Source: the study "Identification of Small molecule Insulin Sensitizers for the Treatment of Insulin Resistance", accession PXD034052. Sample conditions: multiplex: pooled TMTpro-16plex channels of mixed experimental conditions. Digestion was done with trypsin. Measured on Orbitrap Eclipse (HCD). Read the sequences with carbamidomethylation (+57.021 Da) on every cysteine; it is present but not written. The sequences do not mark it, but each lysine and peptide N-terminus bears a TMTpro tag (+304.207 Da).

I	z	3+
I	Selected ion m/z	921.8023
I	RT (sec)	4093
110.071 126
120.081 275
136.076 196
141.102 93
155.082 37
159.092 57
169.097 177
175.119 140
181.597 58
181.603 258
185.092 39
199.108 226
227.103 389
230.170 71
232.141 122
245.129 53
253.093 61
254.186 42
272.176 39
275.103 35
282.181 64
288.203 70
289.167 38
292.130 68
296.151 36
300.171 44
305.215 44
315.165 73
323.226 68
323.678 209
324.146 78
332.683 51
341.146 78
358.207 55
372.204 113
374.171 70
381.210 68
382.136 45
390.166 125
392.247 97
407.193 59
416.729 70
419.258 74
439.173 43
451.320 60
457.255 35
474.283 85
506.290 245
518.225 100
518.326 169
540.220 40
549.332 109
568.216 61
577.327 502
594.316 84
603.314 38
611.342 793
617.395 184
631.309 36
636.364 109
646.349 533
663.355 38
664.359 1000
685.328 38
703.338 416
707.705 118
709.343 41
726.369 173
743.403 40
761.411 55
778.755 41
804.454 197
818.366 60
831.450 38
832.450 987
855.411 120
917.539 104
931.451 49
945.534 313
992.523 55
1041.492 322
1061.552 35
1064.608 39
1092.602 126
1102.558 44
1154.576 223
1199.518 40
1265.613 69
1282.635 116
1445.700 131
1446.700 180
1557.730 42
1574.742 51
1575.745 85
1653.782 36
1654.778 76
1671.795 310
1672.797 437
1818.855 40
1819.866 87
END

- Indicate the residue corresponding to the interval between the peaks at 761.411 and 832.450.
  A gap of 71.039 fits alanine (A), residue mass 71.037.

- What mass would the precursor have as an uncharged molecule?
  2762.385 Da, calculated as (m/z − 1.00728) × 3.

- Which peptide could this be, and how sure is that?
  SNASPAIFPEYQLWEDHWIR
Confidence in the match: 99%

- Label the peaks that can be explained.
  175.119: y1 | 288.203: y2 | 474.283: y3 | 611.342: y4 | 726.369: y5 | 855.411: y6 | 1041.492: y7 | 1154.576: y8 | 1282.635: y9 | 1445.700: y10 | 1574.742: y11 | 1671.795: y12 | 1818.855: y13 | 392.247: b1 | 506.290: b2 | 577.327: b3 | 664.359: b4 | 761.411: b5 | 832.450: b6 | 945.534: b7 | 1092.602: b8 | 457.255: y3-NH3 | 594.316: y4-NH3 | 709.343: y5-NH3 | 1265.613: y9-NH3 | 1653.782: y12-H2O | 1654.778: y12-NH3 | 646.349: b4-H2O | 743.403: b5-H2O | 549.332: a3 | 636.364: a4 | 804.454: a6 | 917.539: a7 | 1064.608: a8 | 141.102: PA-CO internal | 169.097: PA internal | 185.092: SP internal | 199.108: PE-CO internal | 227.103: PE internal | 245.129: FP internal | 253.093: DH internal | 272.176: LW-CO internal | 282.181: PAI internal | 292.130: YQ internal | 296.151: HW-CO internal | 300.171: LW internal | 324.146: HW internal | 374.171: FPE internal | 382.136: EDH internal | 390.166: PEY internal | 439.173: DHW internal | 518.225: PEYQ internal | 568.216: WEDH internal | 631.309: PEYQL internal | 110.071: Imm-H | 120.081: Imm-F | 136.076: Imm-Y | 159.092: Imm-W | 305.215: whole tag | 1446.700: y10 isotope | 1575.745: y11 isotope | 1672.797: y12 isotope

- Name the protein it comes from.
  Transformation/transcription domain-associated protein (Trrap, Q80YV3), residues 1506 to 1525.

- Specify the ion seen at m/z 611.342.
  The ion y4 accounts for m/z 611.342: the last 4 residues (HWIR), charge 1+.

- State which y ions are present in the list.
  y1, y2, y3, y4, y5, y6, y7, y8, y9, y10, y11, y12 and y13.

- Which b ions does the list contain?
  b1, b2, b3, b4, b5, b6, b7 and b8.